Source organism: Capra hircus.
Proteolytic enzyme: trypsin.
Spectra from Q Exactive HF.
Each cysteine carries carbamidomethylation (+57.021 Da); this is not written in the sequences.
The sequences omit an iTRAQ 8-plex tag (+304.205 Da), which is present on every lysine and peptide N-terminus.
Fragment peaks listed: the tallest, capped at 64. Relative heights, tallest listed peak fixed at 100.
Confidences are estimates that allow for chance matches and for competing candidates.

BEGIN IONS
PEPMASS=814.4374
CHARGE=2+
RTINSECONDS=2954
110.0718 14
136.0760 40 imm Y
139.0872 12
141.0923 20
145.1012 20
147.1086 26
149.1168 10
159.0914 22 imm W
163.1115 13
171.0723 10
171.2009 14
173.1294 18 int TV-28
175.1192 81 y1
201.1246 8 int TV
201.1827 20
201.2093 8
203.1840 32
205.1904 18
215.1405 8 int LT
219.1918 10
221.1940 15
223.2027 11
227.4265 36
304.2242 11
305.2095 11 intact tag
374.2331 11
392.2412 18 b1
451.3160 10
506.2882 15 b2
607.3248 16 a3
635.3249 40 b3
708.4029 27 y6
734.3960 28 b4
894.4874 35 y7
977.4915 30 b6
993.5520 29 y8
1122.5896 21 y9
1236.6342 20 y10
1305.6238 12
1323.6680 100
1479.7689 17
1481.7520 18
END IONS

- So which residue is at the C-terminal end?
  Arginine, written R.

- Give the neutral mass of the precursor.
  1626.860 Da, i.e. (m/z − 1.00728) × 2.

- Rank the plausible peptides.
  SNEVWGYLTVR
How sure: 99%
Alternatives: none close

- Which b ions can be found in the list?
  b1, b2, b3, b4 and b6.

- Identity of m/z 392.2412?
  m/z 392.2412 is labelled b1, which refers to the first residue (S), charge 1+.

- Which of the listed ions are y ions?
  y1, y6, y7, y8, y9 and y10.

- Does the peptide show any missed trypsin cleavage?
  The peptide contains none.